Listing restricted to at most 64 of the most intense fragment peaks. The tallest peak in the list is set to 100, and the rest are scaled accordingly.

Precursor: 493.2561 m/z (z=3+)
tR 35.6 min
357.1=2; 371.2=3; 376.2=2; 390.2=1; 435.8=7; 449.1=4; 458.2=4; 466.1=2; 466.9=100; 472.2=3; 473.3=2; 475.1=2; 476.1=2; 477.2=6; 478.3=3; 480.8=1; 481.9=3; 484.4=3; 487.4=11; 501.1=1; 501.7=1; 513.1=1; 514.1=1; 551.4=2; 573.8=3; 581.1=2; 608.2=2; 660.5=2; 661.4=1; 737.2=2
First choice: [TMT6plex]-DHVC[Carbamidomethyl]EMTK[TMT6plex] - 99%
Modified residues: a TMT 6/10/11-plex tag on the N-terminus, carbamidomethylation on C4 and a TMT 6/10/11-plex tag on K8
Elemental formula: C56[13C]8H106N14[15N]2O19S2
Calculated monoisotopic mass: 1476.7471 Da
Explained intensity: 23%
Backbone bonds with an ion: 6 of 7
Protein: Tax1-binding protein 1 homolog (Tax1bp1, Q3UKC1)
Location: 524-531
Observed mass: 1476.746 Da
Stretches of unproven order: D1-H2
Peaks accounted for: 371.2 b(4)^2, 376.2 y(1), 435.8 b(5)^2, 449.1 y(5)^2, 477.2 y(2), 481.9 b(2), 487.4 precursor-H2O^3, 581.1 b(3), 608.2 y(3)

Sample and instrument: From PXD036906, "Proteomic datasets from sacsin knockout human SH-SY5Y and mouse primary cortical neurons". The biological source of the sample is Mus musculus. Digestion: trypsin. Fragmentation | CID. MS2 resolution: low (0.5 m/z tolerance).